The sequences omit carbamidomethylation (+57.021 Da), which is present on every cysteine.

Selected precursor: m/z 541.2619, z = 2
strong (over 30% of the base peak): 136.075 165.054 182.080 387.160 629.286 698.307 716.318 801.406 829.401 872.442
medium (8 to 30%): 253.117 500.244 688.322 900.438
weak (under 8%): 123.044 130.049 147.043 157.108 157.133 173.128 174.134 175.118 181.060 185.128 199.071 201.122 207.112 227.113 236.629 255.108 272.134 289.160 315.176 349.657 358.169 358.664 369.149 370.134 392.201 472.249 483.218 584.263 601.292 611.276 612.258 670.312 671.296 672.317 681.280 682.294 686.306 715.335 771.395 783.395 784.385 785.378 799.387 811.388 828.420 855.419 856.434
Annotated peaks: 182.08 [y1+ +Y], 253.12 [y2+ +A], 272.13 [b2+ +RD], 387.16 [b3+ +D], 500.24 [b4+ +L], 629.29 [b5+ +E], 716.32 [b6+ +S], 358.66 [b6++], 829.40 [b7+ +L], 900.44 [b8+ +A], 255.11 [b2-NH3+], 369.15 [b3-H2O+], 370.13 [b3-NH3+], 483.22 [b4-NH3+], 611.28 [b5-H2O+], 612.26 [b5-NH3+], 698.31 [b6-H2O+], 349.66 [b6-H2O++], 811.39 [b7-H2O+], 472.25 [a4+], 601.29 [a5+], 688.32 [a6+], 801.41 [a7+], 872.44 [a8+], 157.13 [LA-CO internal], 173.13 [SL-CO internal], 185.13 [LA internal], 201.12 [SL internal], 136.08 [Y immonium]
Sequence: RDDLESLAY (prob. 99%)
Modifications: none
Molecular formula: C46H72N12O18
Theoretical neutral mass: 1080.5088 Da
Precursor error: +0.5 ppm
Explained intensity: 83%
Backbone bonds with an ion: 7 of 8
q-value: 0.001
Residues the ladder does not order: R1-D2

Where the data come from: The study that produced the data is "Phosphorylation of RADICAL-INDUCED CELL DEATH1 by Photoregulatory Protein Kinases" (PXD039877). Sample: Arabidopsis thaliana. Experimental condition: material: recombinant GST-RCD1 protein; treatment: in vitro kinase assay with GST-PPK3; extract: TiO2 phosphopeptide enrichment. The peptides result from digestion with trypsin. Mass spectrometer: Q Exactive HF. Fragmentation method: HCD.